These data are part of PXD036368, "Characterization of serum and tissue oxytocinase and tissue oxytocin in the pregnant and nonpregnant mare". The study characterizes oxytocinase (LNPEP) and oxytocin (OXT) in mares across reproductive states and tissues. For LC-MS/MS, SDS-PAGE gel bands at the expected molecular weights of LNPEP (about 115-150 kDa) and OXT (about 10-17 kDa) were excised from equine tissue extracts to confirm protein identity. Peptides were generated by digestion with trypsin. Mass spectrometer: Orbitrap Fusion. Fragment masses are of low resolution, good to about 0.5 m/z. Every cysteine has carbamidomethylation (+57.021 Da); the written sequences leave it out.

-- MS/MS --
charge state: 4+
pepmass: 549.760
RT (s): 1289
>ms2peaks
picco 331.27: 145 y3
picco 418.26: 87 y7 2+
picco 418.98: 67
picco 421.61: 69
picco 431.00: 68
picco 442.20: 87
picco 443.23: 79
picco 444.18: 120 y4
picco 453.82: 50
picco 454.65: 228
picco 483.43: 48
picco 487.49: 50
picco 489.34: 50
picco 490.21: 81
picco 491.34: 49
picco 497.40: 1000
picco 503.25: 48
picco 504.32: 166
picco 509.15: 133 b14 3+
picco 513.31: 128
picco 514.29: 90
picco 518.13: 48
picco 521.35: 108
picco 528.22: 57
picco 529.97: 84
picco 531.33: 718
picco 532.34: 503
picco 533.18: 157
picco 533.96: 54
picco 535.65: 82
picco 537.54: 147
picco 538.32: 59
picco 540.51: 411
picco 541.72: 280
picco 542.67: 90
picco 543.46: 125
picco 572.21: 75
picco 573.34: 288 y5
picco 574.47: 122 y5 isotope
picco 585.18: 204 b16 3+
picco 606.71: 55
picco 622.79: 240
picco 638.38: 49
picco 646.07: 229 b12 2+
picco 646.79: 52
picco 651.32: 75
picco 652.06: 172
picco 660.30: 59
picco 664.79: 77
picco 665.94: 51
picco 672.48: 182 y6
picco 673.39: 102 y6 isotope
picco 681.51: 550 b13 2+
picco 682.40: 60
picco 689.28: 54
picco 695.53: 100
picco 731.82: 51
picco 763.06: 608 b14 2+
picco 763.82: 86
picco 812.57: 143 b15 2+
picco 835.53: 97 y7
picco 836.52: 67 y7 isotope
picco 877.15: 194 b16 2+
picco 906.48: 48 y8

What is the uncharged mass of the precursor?
That works out to 2195.011 Da: (m/z − 1.00728) × 4.

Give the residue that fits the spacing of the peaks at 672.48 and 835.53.
Delta = 163.05; match: tyrosine (Y) (residue mass 163.06).

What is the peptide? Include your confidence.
{"FHHGTNTSM[Oxidation]GGFAYVEISPK": "99%"}

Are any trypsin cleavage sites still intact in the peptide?
No site was missed.

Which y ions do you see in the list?
y3, y4, y5, y6, y7 and y8.

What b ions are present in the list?
b12, b13, b14, b15 and b16.

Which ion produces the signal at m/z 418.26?
The identity of the m/z 418.26 peak is y7 2+: the last 7 residues (YVEISPK), charge 2+.